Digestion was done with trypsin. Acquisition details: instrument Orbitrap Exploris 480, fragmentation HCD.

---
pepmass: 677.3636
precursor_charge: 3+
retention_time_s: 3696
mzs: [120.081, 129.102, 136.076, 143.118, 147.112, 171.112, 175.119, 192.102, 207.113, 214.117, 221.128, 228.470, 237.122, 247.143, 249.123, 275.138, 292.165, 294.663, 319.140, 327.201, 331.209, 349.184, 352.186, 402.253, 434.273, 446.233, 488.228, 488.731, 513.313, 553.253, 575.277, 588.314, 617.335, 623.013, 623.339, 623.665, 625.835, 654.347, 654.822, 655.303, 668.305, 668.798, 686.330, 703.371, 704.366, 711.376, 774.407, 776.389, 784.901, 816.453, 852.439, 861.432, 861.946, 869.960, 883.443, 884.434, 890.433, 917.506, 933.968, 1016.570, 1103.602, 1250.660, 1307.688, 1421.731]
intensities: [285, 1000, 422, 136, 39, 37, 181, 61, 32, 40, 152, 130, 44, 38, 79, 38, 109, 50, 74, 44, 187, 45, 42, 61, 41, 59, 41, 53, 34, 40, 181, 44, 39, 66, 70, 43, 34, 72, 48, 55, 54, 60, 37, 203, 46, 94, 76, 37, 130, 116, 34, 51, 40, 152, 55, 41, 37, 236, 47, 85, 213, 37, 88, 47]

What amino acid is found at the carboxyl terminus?
R (arginine).

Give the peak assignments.
175.12 -> y1 +R, 331.21 -> y3 +GV, 446.23 -> y4 +D, 575.28 -> y5 +E, 703.37 -> y6 +K, 352.19 -> y6^2+, 816.45 -> y7 +L, 917.51 -> y8 +T, 1016.57 -> y9 +V, 1103.60 -> y10 +S, 1250.66 -> y11 +F, 625.84 -> y11^2+, 1307.69 -> y12 +G, 654.35 -> y12^2+, 1421.73 -> y13 +N, 711.38 -> y13^2+, 784.90 -> y14^2+ +F, 869.96 -> y16^2+ +GI, 292.17 -> b2 +YK, 349.18 -> b3 +G, 617.34 -> y11-NH3^2+, 776.39 -> y14-NH3^2+, 861.43 -> y16-NH3^2+, 275.14 -> b2-NH3, 143.12 -> int GI-CO, 171.11 -> int GI, 319.14 -> int FNG, 120.08 -> immonium F, 136.08 -> immonium Y

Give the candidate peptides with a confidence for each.
YKGIFNGFSVTLKEDGVR (confidence 99%)

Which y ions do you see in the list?
y1, y3, y4, y5, y6, y7, y8, y9, y10, y11, y12, y13, y14 and y16.

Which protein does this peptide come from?
Solute carrier family 25 member 3 (SLC25A3, Q00325), residues 100 to 117.